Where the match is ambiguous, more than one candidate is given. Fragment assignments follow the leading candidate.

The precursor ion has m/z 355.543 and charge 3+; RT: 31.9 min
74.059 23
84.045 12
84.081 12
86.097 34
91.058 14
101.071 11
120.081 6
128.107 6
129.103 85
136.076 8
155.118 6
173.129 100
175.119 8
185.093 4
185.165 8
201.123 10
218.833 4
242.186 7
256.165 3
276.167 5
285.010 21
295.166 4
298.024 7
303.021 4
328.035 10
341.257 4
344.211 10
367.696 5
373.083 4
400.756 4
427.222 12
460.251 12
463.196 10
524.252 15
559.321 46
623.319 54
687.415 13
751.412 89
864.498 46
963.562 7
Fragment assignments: 175.119 is y1 +R; 276.167 is y2 +T; 524.252 is y4 +M[Oxidation]T; 623.319 is y5 +V; 751.412 is y6 +K; 864.498 is y7 +I; 963.562 is y8 +V; 201.123 is b2 +TV; 460.251 is y4-CH4SO; 559.321 is y5-CH4SO; 687.415 is y6-CH4SO; 367.696 is y6-NH3 2+; 74.059 is a1; 173.129 is a2; 242.186 is internal IK; 341.257 is internal VIK; 84.081 is imm(K-NH3); 86.097 is imm(L/I)
Call: TVIKVM[Oxidation]TTR - very high, 99%
Chemical formula: C45H85N13O14S
Theoretical neutral mass: 1063.6060 Da
Intensity explained: 66%
Backbone bonds with an ion: 7 of 8
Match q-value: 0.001
From protein: Protein Lines homolog 1 (LINS1, Q8NG48)
Protein positions: 94-102
Protein's organism: Homo sapiens
Precursor neutral mass: 1063.607 Da
Order not fixed by the main ion series: M6-T7

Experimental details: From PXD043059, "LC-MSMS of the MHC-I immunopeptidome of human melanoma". Sample origin: Homo sapiens. Sample details: extract: MHC class I immunoprecipitated peptides. Sample preparation did not include digestion with a protease. Run on orbitrap.